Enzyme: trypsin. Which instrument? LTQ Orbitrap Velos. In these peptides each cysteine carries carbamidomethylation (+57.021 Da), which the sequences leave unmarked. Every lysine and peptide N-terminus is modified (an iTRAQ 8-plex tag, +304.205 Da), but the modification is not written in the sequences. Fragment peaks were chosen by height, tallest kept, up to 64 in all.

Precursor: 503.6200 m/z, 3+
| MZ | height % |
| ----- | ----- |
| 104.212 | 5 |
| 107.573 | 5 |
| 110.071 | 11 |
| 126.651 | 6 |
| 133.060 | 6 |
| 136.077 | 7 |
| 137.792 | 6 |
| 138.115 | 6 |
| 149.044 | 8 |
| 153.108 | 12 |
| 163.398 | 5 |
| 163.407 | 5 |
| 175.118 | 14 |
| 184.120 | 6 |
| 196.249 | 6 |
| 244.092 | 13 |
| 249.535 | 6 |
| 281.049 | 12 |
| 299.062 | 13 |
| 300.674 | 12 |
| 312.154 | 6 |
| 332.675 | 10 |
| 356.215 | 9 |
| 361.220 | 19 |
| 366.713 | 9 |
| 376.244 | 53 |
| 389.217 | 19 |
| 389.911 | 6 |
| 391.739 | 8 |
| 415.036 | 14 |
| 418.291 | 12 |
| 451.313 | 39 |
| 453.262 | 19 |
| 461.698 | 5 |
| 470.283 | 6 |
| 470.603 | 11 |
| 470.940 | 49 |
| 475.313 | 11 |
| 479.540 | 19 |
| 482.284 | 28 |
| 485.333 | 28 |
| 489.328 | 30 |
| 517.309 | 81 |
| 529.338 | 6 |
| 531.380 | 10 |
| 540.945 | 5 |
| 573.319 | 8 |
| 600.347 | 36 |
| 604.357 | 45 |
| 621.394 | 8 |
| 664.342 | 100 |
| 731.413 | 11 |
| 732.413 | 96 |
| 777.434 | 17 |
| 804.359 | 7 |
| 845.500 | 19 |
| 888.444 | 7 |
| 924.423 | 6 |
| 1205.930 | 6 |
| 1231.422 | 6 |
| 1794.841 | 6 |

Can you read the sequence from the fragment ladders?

For precursor m/z 503.6200 and charge 3+: neutral mass 1507.838 Da.

The y-ion series, read from the C-terminus, with a start of 19.018 (water plus a proton):
y1 175.118: +156.100 = R
y3 361.220: +186.102 = tentatively S + V, order unknown
y? 517.309: +156.089 = tentatively R, or G + V, order unknown
y? 664.342: +147.033 = M(+15.99)
y? 777.434: +113.092 = L/I
Step from the last y ion to MH+: 731.41 = a gap, not read here

b series read N-terminus first; origin at a proton (1.007):
b1 376.244: +375.237 = A with the terminal +304.21
b2 489.328: +113.084 = L/I
b3 604.357: +115.029 = D
b4 732.413: +128.056 = Q
b5 845.500: +113.087 = L/I

These steps get as far as ALDQLM(ox)[156.089 Da][186.102 Da]R, leaving the gaps open. Any L could be I.

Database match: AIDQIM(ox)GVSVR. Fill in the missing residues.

The gap of 156.089 is GV, calculated 156.090.
The gap of 186.102 is SV, calculated 186.100.
Total: 1507.834 Da calculated, 1507.838 Da from the precursor.

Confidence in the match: 0.99
Peak annotations: y1 = 175.118, internal DQ = 244.092, y6-CH4SO 2+ = 300.674, y6 2+ = 332.675, y3 = 361.220, b1 = 376.244, y7 2+ = 389.217, precursor-CH4SO 3+ = 482.284, b2 = 489.328, y5 = 517.309, y6-CH4SO = 600.347, b3 = 604.357, y6 = 664.342, b4 = 732.413, y7 = 777.434, b5 = 845.500, y8-NH3 = 888.444